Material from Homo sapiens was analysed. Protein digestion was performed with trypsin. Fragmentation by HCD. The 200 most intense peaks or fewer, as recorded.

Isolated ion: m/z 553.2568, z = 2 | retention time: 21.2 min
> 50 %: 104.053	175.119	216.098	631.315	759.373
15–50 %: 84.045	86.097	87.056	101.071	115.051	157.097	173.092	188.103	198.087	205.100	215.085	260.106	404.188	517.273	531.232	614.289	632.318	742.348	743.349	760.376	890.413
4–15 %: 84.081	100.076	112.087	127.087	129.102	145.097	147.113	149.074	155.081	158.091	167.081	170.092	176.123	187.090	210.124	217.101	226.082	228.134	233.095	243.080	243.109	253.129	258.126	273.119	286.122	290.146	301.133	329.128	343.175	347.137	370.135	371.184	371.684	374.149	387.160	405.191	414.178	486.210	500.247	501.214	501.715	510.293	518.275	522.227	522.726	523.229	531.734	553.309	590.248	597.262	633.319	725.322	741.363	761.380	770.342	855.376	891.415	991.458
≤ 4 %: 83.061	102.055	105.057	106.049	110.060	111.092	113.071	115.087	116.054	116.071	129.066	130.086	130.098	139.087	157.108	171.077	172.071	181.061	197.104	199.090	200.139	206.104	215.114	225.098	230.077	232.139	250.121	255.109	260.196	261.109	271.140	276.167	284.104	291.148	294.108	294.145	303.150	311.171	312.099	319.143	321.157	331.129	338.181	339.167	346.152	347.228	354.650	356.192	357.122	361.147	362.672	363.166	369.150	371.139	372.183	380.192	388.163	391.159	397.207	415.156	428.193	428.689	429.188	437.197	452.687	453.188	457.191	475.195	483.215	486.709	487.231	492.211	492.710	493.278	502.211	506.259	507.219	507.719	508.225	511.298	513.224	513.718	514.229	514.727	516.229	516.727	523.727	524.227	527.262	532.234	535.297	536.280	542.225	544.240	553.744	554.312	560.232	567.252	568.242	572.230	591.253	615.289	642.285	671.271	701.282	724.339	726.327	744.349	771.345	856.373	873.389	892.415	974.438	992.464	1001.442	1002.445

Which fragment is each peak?
84.045 immonium Q-NH3 | 86.097 immonium L/I | 87.056 a1 | 101.071 immonium Q | 104.053 immonium M | 105.057 immonium M isotope | 112.087 immonium R-NH3 | 115.051 b1 | 116.054 b1 isotope | 157.108 y1-H2O | 158.091 y1-NH3 | 175.119 y1 | 176.123 y1 isotope | 188.103 a2 | 198.087 b2-H2O | 199.090 b2-H2O isotope | 200.139 NL-CO internal | 205.100 TM-CO internal | 206.104 TM-CO internal isotope | 215.085 TM-H2O internal | 215.114 QN-CO internal | 216.098 b2 | 217.101 b2 isotope | 228.134 NL internal | 230.077 ND internal | 233.095 TM internal | 243.109 QN internal | 260.106 MQ internal | 261.109 MQ internal isotope | 273.119 y2-NH3 | 290.146 y2 | 291.148 y2 isotope | 319.143 a3 | 329.128 b3-H2O | 347.137 b3 | 356.192 QNL internal | 371.184 y6-H2O²⁺ | 371.684 y6-H2O²⁺ isotope | 372.183 y6-H2O²⁺ 2nd isotope | 374.149 MQN internal | 380.192 y6²⁺ | 387.160 y3-NH3 | 388.163 y3-NH3 isotope | 404.188 y3 | 405.191 y3 isotope | 437.197 y7-NH3²⁺ | 457.191 b4-H2O | 475.195 b4 | 487.231 y8-H2O²⁺ | 500.247 y4-NH3 | 517.273 y4 | 518.275 y4 isotope | 614.289 y5-NH3 | 615.289 y5-NH3 isotope | 631.315 y5 | 632.318 y5 isotope | 633.319 y5 2nd isotope | 741.363 y6-H2O | 742.348 y6-NH3 | 743.349 y6-NH3 isotope | 744.349 y6-NH3 2nd isotope | 759.373 y6 | 760.376 y6 isotope | 761.380 y6 2nd isotope | 873.389 y7-NH3 | 890.413 y7 | 891.415 y7 isotope | 892.415 y7 2nd isotope | 974.438 y8-NH3 | 991.458 y8 | 992.464 y8 isotope

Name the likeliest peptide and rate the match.
(carb)-ATMQNLNDR
Assignment confidence: near certain
Also possible: none

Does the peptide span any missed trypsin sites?
No missed cleavages.

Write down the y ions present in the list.
y1, y2, y3, y4, y5, y6, y7 and y8.